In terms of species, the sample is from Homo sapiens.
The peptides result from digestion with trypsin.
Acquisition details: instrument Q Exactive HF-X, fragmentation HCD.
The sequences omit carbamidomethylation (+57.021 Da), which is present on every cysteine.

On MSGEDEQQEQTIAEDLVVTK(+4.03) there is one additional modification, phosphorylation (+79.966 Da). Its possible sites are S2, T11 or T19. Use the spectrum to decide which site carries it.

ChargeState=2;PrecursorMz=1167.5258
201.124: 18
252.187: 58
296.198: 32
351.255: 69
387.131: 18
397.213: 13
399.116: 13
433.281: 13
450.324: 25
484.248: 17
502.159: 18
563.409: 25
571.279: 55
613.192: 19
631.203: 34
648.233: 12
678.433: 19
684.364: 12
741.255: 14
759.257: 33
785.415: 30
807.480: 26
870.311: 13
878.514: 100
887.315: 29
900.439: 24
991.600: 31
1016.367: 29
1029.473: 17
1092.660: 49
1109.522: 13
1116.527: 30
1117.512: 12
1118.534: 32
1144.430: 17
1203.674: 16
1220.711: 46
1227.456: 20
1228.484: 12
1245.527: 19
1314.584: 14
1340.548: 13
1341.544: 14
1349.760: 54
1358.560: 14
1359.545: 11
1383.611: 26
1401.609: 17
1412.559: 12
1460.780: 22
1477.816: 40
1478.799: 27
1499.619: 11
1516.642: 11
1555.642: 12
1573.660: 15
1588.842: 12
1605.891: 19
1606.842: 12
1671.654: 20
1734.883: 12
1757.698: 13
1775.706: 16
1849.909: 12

MS(+79.97)GEDEQQEQTIAEDLVVTK(+4.03), modified at S2. A fit to y10 at 1092.660, y11 at 1220.711 and y12 at 1349.760 is obtained with S2 and not with T11. The ion evidence from y2 at 252.187, y3 at 351.255 and y8 at 878.514 matches a modified S2 and not a modification on T19.

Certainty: high, 99%
Marked peaks:
201.12	int. VT
252.19	y2
351.26	y3
387.13	b4-H3PO4
450.32	y4
502.16	b5-H3PO4
563.41	y5
631.20	b6-H3PO4
678.43	y6
759.26	b7-H3PO4
807.48	y7
878.51	y8
887.32	b8-H3PO4
991.60	y9
1016.37	b9-H3PO4
1092.66	y10
1118.53	p-H3PO4 2+
1144.43	b10-H3PO4
1203.67	y11-NH3
1220.71	y11
1349.76	y12
1358.56	b12-H3PO4
1460.78	y13-NH3
1477.82	y13
1588.84	y14-NH3
1605.89	y14
1849.91	y16